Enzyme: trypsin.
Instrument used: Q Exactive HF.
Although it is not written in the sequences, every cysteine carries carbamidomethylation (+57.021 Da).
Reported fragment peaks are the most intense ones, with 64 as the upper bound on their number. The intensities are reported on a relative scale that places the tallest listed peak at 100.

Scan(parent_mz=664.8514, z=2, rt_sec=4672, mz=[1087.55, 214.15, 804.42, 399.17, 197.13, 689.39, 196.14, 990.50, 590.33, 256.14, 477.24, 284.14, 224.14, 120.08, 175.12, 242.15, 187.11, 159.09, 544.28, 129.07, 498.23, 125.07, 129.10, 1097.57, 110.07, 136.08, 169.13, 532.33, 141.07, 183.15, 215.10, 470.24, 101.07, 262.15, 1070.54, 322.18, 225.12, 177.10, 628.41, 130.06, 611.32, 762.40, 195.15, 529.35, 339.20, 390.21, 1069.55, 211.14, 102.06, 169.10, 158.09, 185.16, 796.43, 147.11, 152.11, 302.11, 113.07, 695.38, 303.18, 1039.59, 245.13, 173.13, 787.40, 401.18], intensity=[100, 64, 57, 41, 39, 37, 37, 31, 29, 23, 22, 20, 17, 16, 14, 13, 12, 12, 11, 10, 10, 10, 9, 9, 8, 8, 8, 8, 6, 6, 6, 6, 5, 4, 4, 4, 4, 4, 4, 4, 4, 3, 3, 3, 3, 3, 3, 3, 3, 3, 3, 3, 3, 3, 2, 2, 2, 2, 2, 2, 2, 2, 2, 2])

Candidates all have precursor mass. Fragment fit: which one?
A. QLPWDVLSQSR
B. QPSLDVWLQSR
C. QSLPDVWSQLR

A, i.e. QLPWDVLSQSR.

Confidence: 0.99
Peak assignments: 101.07 = a1 | 158.09 = y1-NH3 | 159.09 = imm. W | 175.12 = y1 | 183.15 = LP-CO internal | 187.11 = DV-CO internal | 211.14 = LP internal | 214.15 = a2 | 215.10 = DV internal | 224.14 = b2-H2O | 225.12 = b2-NH3 | 242.15 = b2 | 245.13 = y2-NH3 | 256.14 = PW-CO internal | 262.15 = y2 | 284.14 = PW internal | 302.11 = WD internal | 339.20 = b3 | 390.21 = y3 | 399.17 = PWD internal | 477.24 = y4 | 498.23 = PWDV internal | 544.28 = y9++ | 590.33 = y5 | 611.32 = PWDVL internal | 689.39 = y6 | 787.40 = y7-NH3 | 804.42 = y7 | 990.50 = y8 | 1069.55 = y9-H2O | 1070.54 = y9-NH3 | 1087.55 = y9